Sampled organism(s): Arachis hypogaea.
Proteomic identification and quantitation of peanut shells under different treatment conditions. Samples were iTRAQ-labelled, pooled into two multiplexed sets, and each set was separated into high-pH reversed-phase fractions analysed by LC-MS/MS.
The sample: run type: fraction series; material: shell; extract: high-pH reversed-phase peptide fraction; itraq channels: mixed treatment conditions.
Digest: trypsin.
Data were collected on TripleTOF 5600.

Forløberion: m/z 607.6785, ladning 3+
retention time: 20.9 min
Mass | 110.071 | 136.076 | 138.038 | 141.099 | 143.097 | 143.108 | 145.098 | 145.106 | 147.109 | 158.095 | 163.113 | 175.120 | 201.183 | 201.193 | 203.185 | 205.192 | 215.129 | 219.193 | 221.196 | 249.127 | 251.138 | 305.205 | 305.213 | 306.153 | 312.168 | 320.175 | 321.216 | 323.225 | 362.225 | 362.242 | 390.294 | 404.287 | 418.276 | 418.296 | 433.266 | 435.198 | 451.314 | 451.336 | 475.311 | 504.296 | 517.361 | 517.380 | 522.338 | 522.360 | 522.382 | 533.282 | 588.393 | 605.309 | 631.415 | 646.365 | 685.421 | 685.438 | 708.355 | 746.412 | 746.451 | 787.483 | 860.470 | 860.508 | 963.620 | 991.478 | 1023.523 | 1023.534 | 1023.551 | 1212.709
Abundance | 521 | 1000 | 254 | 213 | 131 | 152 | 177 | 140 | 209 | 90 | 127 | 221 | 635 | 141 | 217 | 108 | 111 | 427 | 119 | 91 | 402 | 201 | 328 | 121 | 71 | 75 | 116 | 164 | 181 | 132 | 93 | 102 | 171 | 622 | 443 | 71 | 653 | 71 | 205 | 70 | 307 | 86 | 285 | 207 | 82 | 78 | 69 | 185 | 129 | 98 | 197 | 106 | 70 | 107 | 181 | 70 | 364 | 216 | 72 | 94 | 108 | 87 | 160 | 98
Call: [iTRAQ8plex]-IVNDNYLYAK[iTRAQ8plex]
How sure: 0.99
PTMs: an iTRAQ 8-plex tag on the N-terminus and an iTRAQ 8-plex tag on K10
Elemental formula: C70[13C]14H133N19[15N]2O23
Monoisotopic mass: 1820.0294 Da
Mass error: -8.6 ppm
Cleavages seen: 8 of 9
Measured neutral mass: 1820.014 Da
Order not shown by the fragments: D4-N5
What each peak is:
451.31,y1
522.36,y2
685.42,y3
418.30,b1
517.36,b2
631.42,b3
860.47,b5
1023.53,b6
136.08,Imm-Y
305.21,cleaved tag